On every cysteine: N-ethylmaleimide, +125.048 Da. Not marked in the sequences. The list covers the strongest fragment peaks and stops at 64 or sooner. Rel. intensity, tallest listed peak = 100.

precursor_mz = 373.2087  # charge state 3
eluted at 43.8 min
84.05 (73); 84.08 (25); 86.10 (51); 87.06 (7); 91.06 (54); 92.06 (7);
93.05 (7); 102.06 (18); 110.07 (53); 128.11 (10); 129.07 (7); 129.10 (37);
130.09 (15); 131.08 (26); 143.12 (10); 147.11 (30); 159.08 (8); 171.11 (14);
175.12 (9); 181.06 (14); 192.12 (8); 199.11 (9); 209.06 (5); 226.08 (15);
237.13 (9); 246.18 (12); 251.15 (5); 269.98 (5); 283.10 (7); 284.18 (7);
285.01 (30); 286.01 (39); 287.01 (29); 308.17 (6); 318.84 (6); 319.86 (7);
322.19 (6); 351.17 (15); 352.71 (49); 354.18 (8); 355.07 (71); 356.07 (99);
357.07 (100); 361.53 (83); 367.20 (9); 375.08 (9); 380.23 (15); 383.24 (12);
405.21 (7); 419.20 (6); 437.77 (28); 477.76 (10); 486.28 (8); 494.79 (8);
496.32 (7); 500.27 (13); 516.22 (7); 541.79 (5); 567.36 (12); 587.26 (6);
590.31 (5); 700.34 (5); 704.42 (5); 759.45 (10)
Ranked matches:
#1 ENGIHAIHVK, 0.99
Modifications: none | Chemical formula: C49H80N16O14 | Error: +0.2 ppm | Matched intensity: 39% | Bond coverage: 8 of 9 | Precursor neutral mass: 1116.604 Da
Annotation:
84.05	Imm-E-H2O
110.07	Imm-H
86.10	Imm-L/I
352.71	y6²⁺
129.10	y1-H2O
147.11	y1
437.77	y8²⁺
84.08	Imm-K-NH3
102.06	a1
130.09	y1-NH3
226.08	b2-H2O
246.18	y2
383.24	y3
567.36	y5
367.20	p-H2O³⁺
192.12	y3²⁺
486.28	y9-NH3²⁺
494.79	y9²⁺
284.18	y5²⁺
87.06	Imm-N
496.32	y4
283.10	b3-H2O
322.19	internal-IHA
308.17	internal-GIH
704.42	y6

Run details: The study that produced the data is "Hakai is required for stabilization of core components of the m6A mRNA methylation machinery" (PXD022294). organism=Drosophila melanogaster. Proteolytic enzyme: trypsin. Fragment spectra were generated by HCD and measured on Q Exactive Plus.